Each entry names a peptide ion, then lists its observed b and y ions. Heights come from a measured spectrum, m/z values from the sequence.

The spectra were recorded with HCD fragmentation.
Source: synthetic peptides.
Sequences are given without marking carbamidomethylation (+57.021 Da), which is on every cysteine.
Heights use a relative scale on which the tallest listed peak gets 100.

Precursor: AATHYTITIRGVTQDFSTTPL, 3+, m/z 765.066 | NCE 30
132.102 (6) y1,
143.081 (1) b2,
229.155 (100) y2,
244.129 (2) b3,
330.202 (6) y3,
381.188 (9) b4,
544.251 (9) b5,
642.857 (4) b12^2+,
645.299 (4) b6,
693.380 (5) b13^2+,
757.410 (4) b14^2+,
758.383 (2) b7,
814.923 (27) b15^2+,
859.431 (2) b8,
888.457 (9) b16^2+,
931.973 (9) b17^2+,
972.515 (4) b9,
982.497 (3) b18^2+,
1033.021 (3) b19^2+,
1284.706 (2) b12

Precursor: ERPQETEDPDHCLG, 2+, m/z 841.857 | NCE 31
189.123 (1) y2,
286.151 (12) b2,
349.154 (13) y3,
383.204 (1) b3,
486.213 (17) y4,
493.215 (1) b8^2+,
511.262 (2) b4,
599.255 (1) b10^2+,
601.240 (2) y5,
640.305 (5) b5,
667.784 (36) b11^2+,
698.293 (39) y6,
699.286 (11) y12^2+,
741.353 (2) b6,
747.799 (44) b12^2+,
777.336 (4) y13^2+,
804.341 (14) b13^2+,
813.320 (3) y7,
870.395 (8) b7,
942.362 (1) y8,
985.422 (100) b8,
1043.410 (2) y9,
1082.475 (2) b9,
1172.452 (1) y10,
1197.502 (36) b10,
1334.561 (9) b11,
1397.564 (4) y12

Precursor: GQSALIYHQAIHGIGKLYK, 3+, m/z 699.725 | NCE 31
147.113 (27) y1,
186.087 (100) b2,
273.119 (31) b3,
310.176 (30) y2,
344.156 (13) b4,
423.260 (13) y3,
457.241 (16) b5,
458.274 (20) y8^2+,
550.335 (4) y10^2+,
570.325 (4) b6,
608.377 (22) y5,
682.893 (41) y12^2+,
688.857 (3) b13^2+,
721.461 (4) y6,
764.425 (60) y13^2+,
778.482 (46) y7,
820.967 (46) y14^2+,
877.509 (32) y15^2+,
913.028 (20) y16^2+,
915.541 (45) y8,
956.544 (56) y17^2+,
1028.625 (10) y9,
1069.542 (5) b10,
1099.662 (23) y10,
1182.627 (5) b11,
1227.721 (17) y11,
1364.780 (5) y12,
1527.843 (5) y13

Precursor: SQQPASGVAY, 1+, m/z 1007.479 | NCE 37
182.081 (8) y1,
216.098 (100) b2,
253.118 (18) y2,
344.156 (35) b3,
441.209 (8) b4,
496.240 (2) y5,
599.278 (2) b6,
656.300 (4) b7,
664.330 (14) y7,
755.368 (2) b8

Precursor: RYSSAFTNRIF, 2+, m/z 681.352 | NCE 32
166.086 (44) y1,
279.170 (6) y2,
407.198 (5) b7^2+,
407.204 (5) b3,
494.236 (5) b4,
542.270 (100) b9^2+,
565.273 (9) b5,
598.812 (31) b10^2+,
650.362 (5) y5,
712.341 (23) b6,
797.430 (7) y6,
813.389 (11) b7,
927.432 (10) b8,
955.500 (6) y8,
1042.532 (14) y9,
1205.595 (11) y10

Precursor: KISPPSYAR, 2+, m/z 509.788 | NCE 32
175.119 (4) y1,
242.186 (8) b2,
246.156 (1) y2,
297.156 (4) y5^2+,
329.218 (6) b3,
345.682 (14) y6^2+,
389.198 (3) y7^2+,
496.251 (2) y4,
593.304 (16) y5,
690.357 (41) y6,
773.419 (1) b7,
777.389 (100) y7,
844.456 (1) b8,
890.473 (27) y8

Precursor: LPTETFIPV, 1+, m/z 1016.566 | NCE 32
211.144 (7) b2,
215.139 (19) y2,
312.192 (7) b3,
328.223 (4) y3,
441.234 (18) b4,
475.292 (4) y4,
542.282 (26) b5,
689.350 (100) b6,
705.382 (1) y6,
802.435 (28) b7,
899.487 (1) b8

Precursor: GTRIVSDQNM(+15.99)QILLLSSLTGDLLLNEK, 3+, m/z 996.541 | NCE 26
147.113 (16) y1,
276.155 (8) y2,
390.198 (47) y3,
428.262 (8) b4,
486.249 (12) b9^2+,
503.282 (37) y4,
527.330 (26) b5,
559.767 (13) b10^2+,
616.366 (31) y5,
623.796 (19) b11^2+,
680.338 (58) b12^2+,
729.389 (8) b7,
736.880 (54) b13^2+,
793.422 (55) b14^2+,
844.477 (13) y7,
849.964 (40) b15^2+,
857.448 (13) b8,
893.480 (18) b16^2+,
901.499 (93) y8,
1002.547 (100) y9,
1115.631 (39) y10,
1186.628 (16) b22^2+,
1202.663 (33) y11,
1289.695 (75) y12,
1359.669 (24) b12,
1402.779 (29) y13

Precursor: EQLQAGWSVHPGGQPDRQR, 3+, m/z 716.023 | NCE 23
230.143 (5) y3^2+,
258.108 (36) b2,
371.193 (11) b3,
459.279 (2) y3,
499.251 (8) b4,
505.760 (40) y9^2+,
570.288 (10) b5,
574.289 (18) y10^2+,
623.824 (8) y11^2+,
627.310 (4) b6,
667.340 (49) y12^2+,
760.379 (21) y13^2+,
788.890 (100) y14^2+,
813.389 (5) b7,
824.409 (94) y15^2+,
888.438 (65) y16^2+,
944.980 (70) y17^2+,
1136.548 (4) b10

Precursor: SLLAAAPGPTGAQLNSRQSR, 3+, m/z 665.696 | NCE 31
175.119 (1) y1,
201.123 (11) b2,
314.207 (8) b3,
385.245 (4) b4,
390.210 (1) y3,
456.282 (5) b5,
527.319 (2) b6,
558.797 (1) y10^2+,
657.847 (3) y12^2+,
686.358 (4) y13^2+,
734.884 (100) y14^2+,
770.403 (24) y15^2+,
805.922 (25) y16^2+,
841.440 (24) y17^2+,
897.982 (10) y18^2+

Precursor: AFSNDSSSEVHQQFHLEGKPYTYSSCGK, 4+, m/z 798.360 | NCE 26
147.113 (2) y1,
219.113 (18) b2,
306.145 (4) b3,
531.732 (7) y9^2+,
535.215 (2) b5,
538.229 (2) y5,
624.290 (2) y11^2+,
701.292 (2) y6,
723.006 (6) y18^3+,
745.353 (4) y13^2+,
756.029 (8) y19^3+,
799.043 (8) y20^3+,
813.883 (2) y14^2+,
828.053 (9) y21^3+,
857.064 (19) y22^3+,
886.075 (31) y23^3+,
924.417 (24) y24^3+,
951.446 (3) y16^2+,
962.431 (27) y25^3+,
991.442 (100) y26^3+,
1015.475 (3) y17^2+,
1062.456 (16) y9,
1084.005 (9) y18^2+,
1241.576 (4) y21^2+,
1247.573 (3) y11

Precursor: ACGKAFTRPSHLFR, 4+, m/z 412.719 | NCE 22
175.119 (3) y1,
218.139 (5) y3^2+,
232.075 (13) b2,
286.669 (1) y4^2+,
322.187 (14) y2,
378.711 (1) y6^2+,
387.549 (1) y9^3+,
405.201 (13) b11^3+,
411.228 (6) y10^3+,
417.191 (1) b4,
435.271 (19) y3,
442.896 (2) b12^3+,
453.926 (5) y11^3+,
456.762 (1) y7^2+,
472.933 (100) y12^3+,
488.229 (1) b5,
491.919 (1) b13^3+,
507.286 (8) y8^2+,
526.277 (84) y13^3+,
538.769 (5) b10^2+,
580.820 (13) y9^2+,
607.298 (18) b11^2+,
616.338 (45) y10^2+,
680.386 (1) y11^2+,
708.897 (1) y12^2+,
756.415 (1) y6

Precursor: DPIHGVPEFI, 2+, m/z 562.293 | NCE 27
132.102 (28) y1,
279.170 (48) y2,
423.211 (8) b8^2+,
463.230 (9) b4,
496.745 (9) b9^2+,
505.266 (25) y4,
520.251 (12) b5,
619.320 (82) b6,
845.415 (100) b8,
992.484 (45) b9